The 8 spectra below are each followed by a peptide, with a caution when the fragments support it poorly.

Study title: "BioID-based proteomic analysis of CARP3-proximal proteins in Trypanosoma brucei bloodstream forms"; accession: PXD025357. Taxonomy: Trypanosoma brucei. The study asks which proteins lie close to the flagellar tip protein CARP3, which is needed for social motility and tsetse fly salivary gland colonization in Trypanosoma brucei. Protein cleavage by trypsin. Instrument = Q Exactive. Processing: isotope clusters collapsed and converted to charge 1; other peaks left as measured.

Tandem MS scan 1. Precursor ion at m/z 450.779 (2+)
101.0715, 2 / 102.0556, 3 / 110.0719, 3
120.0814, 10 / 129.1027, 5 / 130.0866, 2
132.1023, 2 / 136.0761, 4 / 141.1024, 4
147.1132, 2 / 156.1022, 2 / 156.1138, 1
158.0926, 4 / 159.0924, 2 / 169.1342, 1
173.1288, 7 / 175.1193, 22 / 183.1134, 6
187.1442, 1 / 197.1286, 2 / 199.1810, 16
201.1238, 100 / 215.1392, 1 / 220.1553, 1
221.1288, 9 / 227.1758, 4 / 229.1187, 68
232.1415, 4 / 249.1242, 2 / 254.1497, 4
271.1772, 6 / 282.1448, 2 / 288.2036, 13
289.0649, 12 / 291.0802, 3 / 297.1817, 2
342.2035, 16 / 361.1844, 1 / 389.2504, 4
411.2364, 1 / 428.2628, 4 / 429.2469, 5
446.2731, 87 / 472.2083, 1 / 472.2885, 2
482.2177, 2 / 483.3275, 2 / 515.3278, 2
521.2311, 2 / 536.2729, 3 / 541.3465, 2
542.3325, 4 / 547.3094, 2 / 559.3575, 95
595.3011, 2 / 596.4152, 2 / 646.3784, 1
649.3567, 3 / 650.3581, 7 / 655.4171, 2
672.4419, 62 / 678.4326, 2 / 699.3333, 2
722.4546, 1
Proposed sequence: DLLIGTLR, probability 0.95
Peak identities: 158.0926 y1-NH3, 175.1193 y1, 187.1442 int TL-CO, 197.1286 int TL-H2O, 199.1810 int LL-CO, 201.1238 a2, 215.1392 int TL, 227.1758 int LL, 229.1187 b2, 271.1772 y2-NH3, 288.2036 y2, 342.2035 b3, 389.2504 y3, 428.2628 y4-H2O, 429.2469 y4-NH3, 446.2731 y4, 541.3465 y5-H2O, 542.3325 y5-NH3, 559.3575 y5, 655.4171 y6-NH3, 672.4419 y6

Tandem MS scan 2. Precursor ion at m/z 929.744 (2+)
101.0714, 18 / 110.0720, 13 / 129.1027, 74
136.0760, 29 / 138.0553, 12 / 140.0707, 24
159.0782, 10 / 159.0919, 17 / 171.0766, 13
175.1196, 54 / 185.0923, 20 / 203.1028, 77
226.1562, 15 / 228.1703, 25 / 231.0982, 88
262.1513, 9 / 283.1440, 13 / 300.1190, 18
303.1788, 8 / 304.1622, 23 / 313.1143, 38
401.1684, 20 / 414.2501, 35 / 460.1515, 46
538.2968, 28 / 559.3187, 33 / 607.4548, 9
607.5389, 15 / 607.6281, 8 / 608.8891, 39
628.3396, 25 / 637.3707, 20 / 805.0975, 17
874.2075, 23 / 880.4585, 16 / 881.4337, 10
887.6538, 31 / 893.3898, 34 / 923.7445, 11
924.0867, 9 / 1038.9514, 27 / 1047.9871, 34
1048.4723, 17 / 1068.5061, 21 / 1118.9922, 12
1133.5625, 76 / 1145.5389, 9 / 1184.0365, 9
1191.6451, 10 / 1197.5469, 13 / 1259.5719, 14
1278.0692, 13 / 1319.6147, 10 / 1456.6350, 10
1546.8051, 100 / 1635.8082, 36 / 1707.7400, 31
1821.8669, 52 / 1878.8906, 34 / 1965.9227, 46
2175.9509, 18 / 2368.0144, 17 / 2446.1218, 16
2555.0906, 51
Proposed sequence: no reliable match

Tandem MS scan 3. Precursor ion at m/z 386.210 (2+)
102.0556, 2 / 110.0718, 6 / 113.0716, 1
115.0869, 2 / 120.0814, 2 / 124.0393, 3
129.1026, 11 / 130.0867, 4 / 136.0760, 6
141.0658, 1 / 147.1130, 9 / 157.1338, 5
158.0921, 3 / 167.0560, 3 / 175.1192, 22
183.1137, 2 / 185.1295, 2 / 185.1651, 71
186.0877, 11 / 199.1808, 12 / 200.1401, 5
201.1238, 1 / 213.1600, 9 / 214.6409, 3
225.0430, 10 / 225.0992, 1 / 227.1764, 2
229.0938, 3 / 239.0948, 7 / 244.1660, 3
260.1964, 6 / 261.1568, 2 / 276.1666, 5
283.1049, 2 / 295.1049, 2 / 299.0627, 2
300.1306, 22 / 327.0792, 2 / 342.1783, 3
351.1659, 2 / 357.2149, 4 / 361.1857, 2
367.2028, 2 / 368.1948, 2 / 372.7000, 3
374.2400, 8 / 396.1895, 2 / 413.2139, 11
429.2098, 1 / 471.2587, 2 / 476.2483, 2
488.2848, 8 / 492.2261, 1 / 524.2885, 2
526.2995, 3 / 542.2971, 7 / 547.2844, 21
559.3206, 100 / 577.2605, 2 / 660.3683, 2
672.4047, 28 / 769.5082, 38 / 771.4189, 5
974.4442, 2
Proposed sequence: QGNLSPR, probability 0.55
Peak identities: 158.0921 a2, 175.1192 y1, 186.0877 b2, 283.1049 b3-NH3, 300.1306 b3, 342.1783 y3-NH3, 396.1895 b4-NH3, 413.2139 b4

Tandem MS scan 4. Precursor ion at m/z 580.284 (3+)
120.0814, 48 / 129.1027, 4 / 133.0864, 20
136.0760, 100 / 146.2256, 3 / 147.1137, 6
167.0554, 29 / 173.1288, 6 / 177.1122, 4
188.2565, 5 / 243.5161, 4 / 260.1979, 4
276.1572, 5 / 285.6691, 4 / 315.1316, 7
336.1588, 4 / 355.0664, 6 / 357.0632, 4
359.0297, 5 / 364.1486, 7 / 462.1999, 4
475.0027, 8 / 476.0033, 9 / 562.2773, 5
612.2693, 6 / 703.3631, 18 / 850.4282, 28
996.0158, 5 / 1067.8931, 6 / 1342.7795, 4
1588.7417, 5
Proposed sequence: FTYAEIYFDQAIEK via the M+1 peak, probability 0.85
Peak identities: 120.0814 imm F, 129.1027 y1-H2O, 136.0760 imm Y, 147.1137 y1, 276.1572 y2, 285.6691 y5-H2O²⁺, 315.1316 int DQA, 336.1588 int TYA, 462.1999 int FDQA, 612.2693 b5, 703.3631 y6, 850.4282 y7

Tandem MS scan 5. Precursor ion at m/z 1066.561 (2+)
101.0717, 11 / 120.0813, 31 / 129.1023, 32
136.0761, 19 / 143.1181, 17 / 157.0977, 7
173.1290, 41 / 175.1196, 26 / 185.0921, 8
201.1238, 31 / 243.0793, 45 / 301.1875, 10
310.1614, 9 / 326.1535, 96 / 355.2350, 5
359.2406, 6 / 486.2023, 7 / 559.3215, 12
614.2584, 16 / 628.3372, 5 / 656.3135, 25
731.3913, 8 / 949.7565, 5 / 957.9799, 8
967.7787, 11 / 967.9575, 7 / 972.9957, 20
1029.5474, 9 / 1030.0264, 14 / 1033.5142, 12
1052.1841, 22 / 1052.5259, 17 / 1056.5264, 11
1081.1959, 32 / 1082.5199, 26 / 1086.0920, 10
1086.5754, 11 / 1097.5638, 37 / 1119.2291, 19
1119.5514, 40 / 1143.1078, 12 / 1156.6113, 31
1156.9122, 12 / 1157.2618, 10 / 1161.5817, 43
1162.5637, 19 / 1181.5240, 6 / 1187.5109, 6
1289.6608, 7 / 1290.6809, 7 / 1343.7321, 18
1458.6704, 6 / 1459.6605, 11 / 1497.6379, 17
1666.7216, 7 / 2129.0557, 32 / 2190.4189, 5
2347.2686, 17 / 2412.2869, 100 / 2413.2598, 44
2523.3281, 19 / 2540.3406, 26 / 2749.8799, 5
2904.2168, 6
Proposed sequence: not identified

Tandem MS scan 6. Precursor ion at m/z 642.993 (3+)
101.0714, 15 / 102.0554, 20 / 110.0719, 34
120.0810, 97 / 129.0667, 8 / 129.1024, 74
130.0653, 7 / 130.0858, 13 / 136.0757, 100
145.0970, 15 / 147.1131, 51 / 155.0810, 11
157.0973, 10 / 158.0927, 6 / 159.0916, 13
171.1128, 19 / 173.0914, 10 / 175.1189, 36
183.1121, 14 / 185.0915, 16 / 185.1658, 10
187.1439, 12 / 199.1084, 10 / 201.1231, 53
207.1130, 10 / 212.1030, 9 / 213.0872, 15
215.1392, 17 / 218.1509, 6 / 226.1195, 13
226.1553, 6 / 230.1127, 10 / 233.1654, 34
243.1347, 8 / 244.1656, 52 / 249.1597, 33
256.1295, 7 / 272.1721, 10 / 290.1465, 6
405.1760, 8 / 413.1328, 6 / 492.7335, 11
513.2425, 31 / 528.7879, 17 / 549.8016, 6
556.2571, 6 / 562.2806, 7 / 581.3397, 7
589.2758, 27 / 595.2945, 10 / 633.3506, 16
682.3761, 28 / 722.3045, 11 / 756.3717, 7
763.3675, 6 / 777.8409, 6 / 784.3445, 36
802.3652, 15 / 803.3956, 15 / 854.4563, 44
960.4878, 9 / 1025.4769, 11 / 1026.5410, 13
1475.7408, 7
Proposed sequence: unassigned

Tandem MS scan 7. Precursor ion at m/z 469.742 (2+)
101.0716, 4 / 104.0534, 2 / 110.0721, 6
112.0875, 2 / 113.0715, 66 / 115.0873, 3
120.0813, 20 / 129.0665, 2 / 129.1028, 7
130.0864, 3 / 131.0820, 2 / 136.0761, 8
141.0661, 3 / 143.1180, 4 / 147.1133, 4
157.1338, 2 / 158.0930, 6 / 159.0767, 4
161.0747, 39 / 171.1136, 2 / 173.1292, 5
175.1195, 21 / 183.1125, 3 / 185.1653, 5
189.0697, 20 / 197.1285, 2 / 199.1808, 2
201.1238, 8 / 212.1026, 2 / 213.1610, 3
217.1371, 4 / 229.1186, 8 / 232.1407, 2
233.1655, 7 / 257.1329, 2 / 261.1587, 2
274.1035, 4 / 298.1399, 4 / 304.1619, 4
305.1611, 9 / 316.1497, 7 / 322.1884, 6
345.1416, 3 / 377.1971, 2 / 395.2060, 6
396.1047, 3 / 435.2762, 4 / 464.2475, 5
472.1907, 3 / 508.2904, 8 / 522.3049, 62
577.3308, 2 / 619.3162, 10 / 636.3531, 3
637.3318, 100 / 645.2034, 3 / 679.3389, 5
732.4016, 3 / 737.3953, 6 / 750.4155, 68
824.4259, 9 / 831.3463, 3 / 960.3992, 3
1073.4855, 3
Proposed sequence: GMIDSLFR, probability 0.98
Peak identities: 104.0534 imm M, 112.0875 imm R-NH3, 120.0813 imm F, 158.0930 y1-NH3, 161.0747 a2, 173.1292 int SL-CO, 175.1195 y1, 183.1125 int SL-H2O, 189.0697 b2, 201.1238 int SL, 229.1186 int ID, 233.1655 int LF-CO, 261.1587 int LF, 298.1399 int IDS-H2O, 305.1611 y2-NH3, 316.1497 int IDS, 322.1884 y2, 435.2762 y3, 522.3049 y4, 619.3162 y5-H2O, 637.3318 y5, 732.4016 y6-H2O, 750.4155 y6

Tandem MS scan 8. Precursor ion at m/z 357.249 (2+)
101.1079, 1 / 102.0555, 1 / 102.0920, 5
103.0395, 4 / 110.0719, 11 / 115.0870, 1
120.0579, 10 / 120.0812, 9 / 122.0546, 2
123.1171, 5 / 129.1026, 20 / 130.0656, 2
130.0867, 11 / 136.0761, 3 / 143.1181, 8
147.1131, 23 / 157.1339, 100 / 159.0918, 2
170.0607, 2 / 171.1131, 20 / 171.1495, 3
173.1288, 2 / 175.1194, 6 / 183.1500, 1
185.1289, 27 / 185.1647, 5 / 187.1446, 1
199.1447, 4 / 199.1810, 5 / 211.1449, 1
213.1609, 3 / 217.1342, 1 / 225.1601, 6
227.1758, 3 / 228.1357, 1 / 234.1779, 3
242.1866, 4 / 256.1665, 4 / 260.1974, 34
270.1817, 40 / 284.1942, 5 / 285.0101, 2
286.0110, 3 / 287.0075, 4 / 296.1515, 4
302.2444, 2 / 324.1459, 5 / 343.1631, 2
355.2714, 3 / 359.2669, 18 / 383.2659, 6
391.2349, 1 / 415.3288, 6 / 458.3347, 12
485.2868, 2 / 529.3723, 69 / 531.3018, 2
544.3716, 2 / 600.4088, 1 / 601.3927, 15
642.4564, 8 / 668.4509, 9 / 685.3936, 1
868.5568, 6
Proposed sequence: ALAVVLK, probability 0.95
Peak identities: 101.1079 imm K, 129.1026 y1-H2O, 130.0867 y1-NH3, 143.1181 int AV-CO, 147.1131 y1, 157.1339 a2, 171.1131 int AV, 171.1495 int VV-CO, 185.1289 b2, 185.1647 int VL-CO, 199.1447 int VV, 213.1609 int VL, 242.1866 y2-H2O, 256.1665 b3, 260.1974 y2, 270.1817 int AVV, 359.2669 y3, 383.2659 int LAVV, 458.3347 y4, 529.3723 y5, 642.4564 y6